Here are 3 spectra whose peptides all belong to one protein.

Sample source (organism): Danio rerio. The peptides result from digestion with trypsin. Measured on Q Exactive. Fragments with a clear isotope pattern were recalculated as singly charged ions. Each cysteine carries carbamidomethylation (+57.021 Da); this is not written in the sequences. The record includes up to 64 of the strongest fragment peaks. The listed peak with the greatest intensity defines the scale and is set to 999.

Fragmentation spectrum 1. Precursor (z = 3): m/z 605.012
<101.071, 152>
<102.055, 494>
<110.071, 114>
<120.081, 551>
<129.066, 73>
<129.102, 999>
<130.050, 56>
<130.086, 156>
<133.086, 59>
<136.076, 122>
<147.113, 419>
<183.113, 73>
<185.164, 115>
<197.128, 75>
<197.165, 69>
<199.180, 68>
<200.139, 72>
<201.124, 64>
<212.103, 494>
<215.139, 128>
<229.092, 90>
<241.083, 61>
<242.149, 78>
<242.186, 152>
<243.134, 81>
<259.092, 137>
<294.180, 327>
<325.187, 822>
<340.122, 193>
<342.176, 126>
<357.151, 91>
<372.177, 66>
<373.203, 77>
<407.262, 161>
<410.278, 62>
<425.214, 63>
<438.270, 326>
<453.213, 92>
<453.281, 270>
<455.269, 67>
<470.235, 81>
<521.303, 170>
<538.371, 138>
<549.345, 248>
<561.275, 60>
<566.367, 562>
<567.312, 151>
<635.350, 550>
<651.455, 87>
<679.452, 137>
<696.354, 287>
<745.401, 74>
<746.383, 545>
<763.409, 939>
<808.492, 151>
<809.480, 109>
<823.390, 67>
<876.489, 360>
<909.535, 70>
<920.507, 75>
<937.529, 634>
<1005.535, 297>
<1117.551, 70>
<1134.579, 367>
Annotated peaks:
y1 147.11
y2 294.18
y3 407.26
y4 521.30
y5 635.35
y6 763.41
y7 876.49
y8 1005.54
y9 1134.58
b2 242.19
b4 453.28
b5 566.37
b6 679.45
b7 808.49
b8 937.53
y1-18 129.10
y1-17 130.09
y6-17 746.38
y9-17 1117.55
b5-17 549.35
b8-17 920.51
a5 538.37
a6 651.46
a8 909.54
PN internal 212.10
LE-28 internal 215.14
NN internal 229.09
EE-18 internal 241.08
IQ internal 242.15
LE internal 243.13
EE internal 259.09
IPN internal 325.19
NNL internal 342.18
QNN internal 357.15
LEE internal 372.18
IPNL internal 438.27
IQNN internal 470.24
PNLLE internal 567.31
PNLLEE internal 696.35
immonium Q 101.07
immonium E 102.06
immonium F 120.08
Sequences that fit: {"KIPNLLEEIQNNLFK": "almost certain"}

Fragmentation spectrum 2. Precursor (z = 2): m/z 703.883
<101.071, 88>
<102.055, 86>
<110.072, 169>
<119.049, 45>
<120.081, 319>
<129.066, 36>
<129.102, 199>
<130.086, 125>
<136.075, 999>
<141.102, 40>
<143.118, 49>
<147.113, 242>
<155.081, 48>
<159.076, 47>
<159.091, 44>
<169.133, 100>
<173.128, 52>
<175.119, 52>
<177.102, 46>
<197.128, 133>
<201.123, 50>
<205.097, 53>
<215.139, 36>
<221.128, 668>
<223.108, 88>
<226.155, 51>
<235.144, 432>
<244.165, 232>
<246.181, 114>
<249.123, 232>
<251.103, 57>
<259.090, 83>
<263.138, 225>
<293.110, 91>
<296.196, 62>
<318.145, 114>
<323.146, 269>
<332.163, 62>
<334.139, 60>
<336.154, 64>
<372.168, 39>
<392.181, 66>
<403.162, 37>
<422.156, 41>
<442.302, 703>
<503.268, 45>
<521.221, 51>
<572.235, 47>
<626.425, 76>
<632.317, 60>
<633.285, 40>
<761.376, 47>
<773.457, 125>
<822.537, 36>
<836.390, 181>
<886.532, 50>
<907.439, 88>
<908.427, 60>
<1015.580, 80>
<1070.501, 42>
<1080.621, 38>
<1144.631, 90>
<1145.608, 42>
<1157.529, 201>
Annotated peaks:
y1 147.11
y2 246.18
y4 442.30
y6 626.43
y7 773.46
y9 1015.58
y10 1144.63
b2 263.14
b3 392.18
b4 521.22
y1-18 129.10
y1-17 130.09
y10-64 1080.62
a2 235.14
PV-28 internal 169.13
PV internal 197.13
EE internal 259.09
YE internal 293.11
PVV internal 296.20
LM[Oxidation]A internal 332.16
YEE internal 422.16
immonium E 102.06
immonium Y 136.08
Sequences that fit: {"VYEELM[Oxidation]AIPVVK": "almost certain"}

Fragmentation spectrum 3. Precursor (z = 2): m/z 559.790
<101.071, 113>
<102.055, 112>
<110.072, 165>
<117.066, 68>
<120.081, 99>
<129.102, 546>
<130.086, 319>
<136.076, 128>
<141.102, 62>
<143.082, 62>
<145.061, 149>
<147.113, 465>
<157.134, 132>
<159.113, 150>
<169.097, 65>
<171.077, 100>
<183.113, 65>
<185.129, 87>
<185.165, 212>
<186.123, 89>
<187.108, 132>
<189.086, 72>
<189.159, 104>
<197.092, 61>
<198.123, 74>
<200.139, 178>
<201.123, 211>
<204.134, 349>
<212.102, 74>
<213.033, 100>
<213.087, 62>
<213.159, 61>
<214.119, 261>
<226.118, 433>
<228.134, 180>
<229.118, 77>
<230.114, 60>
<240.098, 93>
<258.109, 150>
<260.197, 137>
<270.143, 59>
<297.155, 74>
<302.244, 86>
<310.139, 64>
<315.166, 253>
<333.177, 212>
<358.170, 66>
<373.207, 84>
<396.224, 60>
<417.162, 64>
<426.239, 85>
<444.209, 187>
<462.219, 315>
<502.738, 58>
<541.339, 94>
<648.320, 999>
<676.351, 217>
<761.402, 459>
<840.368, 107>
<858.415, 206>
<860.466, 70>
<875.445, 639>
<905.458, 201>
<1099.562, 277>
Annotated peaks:
y1 147.11
y2 204.13
y3 333.18
y4 462.22
y6 648.32
y7 761.40
y8 875.45
b2 145.06
b4 358.17
y1-18 129.10
y1-17 130.09
y2-18 186.12
y2-17 187.11
y3-18 315.17
y4-18 444.21
y8-17 858.42
b3-18 226.12
a2 117.07
LS-18 internal 183.11
NL-28 internal 200.14
LS internal 201.12
VN internal 214.12
NL internal 228.13
VE internal 229.12
immonium E 102.06
Sequences that fit: {"GSVNLSVEEGK": "almost certain"}

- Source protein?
  Bifunctional glutamate/proline--tRNA ligase (eprs1, A0A8M3ARK1).